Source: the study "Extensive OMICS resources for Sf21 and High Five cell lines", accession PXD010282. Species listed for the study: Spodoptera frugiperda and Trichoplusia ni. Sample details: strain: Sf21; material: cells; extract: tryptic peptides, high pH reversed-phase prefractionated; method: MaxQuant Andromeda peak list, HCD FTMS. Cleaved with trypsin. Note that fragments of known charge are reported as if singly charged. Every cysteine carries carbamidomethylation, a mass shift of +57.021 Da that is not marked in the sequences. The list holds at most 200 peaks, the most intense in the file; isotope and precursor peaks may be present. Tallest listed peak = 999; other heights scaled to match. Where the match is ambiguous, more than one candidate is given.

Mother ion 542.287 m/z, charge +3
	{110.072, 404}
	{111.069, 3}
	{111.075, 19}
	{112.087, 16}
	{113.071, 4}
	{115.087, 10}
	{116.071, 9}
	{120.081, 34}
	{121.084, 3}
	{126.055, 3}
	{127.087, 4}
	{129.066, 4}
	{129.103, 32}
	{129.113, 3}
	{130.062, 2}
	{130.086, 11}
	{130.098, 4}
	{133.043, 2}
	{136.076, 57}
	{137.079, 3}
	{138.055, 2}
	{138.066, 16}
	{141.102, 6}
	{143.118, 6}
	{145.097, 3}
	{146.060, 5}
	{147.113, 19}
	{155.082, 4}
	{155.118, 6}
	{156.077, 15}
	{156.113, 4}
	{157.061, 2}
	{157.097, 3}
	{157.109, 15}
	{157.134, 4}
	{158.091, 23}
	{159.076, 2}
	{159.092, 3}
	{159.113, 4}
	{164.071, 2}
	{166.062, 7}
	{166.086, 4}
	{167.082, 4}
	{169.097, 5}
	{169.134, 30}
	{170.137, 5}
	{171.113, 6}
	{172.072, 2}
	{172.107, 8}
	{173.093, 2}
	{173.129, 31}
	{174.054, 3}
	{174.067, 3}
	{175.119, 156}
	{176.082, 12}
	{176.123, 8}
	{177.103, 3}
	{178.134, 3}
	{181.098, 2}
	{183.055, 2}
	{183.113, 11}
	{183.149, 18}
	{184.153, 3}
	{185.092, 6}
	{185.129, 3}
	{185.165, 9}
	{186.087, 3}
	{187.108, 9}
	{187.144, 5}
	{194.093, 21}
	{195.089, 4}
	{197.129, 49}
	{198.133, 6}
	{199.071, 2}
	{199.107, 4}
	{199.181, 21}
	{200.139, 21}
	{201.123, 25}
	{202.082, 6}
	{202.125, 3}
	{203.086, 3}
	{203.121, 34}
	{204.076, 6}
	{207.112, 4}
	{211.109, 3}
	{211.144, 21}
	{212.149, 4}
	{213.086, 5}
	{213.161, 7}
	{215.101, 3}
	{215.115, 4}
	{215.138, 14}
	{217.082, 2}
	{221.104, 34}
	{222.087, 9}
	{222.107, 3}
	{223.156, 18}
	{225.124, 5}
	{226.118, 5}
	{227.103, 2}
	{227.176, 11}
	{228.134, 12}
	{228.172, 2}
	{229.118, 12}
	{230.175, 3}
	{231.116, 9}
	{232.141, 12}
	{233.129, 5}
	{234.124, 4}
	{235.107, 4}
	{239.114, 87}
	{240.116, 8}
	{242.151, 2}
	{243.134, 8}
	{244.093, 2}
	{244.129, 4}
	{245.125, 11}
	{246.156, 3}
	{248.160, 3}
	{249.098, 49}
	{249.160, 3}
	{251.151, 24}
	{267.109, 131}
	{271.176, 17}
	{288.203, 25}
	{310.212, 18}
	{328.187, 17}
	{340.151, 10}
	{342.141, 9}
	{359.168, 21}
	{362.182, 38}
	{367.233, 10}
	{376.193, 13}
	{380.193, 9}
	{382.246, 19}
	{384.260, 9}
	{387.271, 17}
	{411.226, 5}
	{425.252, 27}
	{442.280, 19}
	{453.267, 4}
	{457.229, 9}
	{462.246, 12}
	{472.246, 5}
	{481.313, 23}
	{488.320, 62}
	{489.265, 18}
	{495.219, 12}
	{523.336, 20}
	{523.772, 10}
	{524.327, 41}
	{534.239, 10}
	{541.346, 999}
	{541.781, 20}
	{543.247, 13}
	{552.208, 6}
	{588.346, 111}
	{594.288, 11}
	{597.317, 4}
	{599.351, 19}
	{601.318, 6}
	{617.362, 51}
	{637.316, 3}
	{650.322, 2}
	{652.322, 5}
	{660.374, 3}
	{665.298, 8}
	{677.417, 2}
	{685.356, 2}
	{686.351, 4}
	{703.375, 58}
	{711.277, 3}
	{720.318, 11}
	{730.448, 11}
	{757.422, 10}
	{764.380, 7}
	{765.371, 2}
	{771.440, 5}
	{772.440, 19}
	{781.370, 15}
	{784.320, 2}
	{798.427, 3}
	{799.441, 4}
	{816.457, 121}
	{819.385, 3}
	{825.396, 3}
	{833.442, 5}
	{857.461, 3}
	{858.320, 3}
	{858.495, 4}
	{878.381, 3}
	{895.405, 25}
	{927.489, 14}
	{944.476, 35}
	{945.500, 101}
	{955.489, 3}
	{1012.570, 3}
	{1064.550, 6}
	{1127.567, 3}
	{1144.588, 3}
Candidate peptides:
  MVLHGNENLETVLR (confidence 0.99)
Formula: C69H117N21O22S
Intensity explained: 23%
Cleavages seen: 10 of 13
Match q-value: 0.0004
Stretches of unproven order: M1-V2, L3-H4, G5-N6
Marked peaks: 110.072 imm(H), 175.119 y1, 488.320 y4, 617.362 y5, 203.121 a2, 288.203 y2, 895.405 b8, 158.091 y1-NH3, 111.075 imm(H) isotope, 599.351 y5-H2O, 271.176 y2-NH3, 387.271 y3, 112.087 imm(R-NH3), 781.370 b7, 157.109 y1-H2O, 730.448 y6, 231.116 b2, 176.123 y1 isotope, 652.322 b6, 1144.588 y10, 878.381 b8-NH3, 129.113 imm(R), 1127.567 y10-NH3, 159.092 y1-NH3 isotope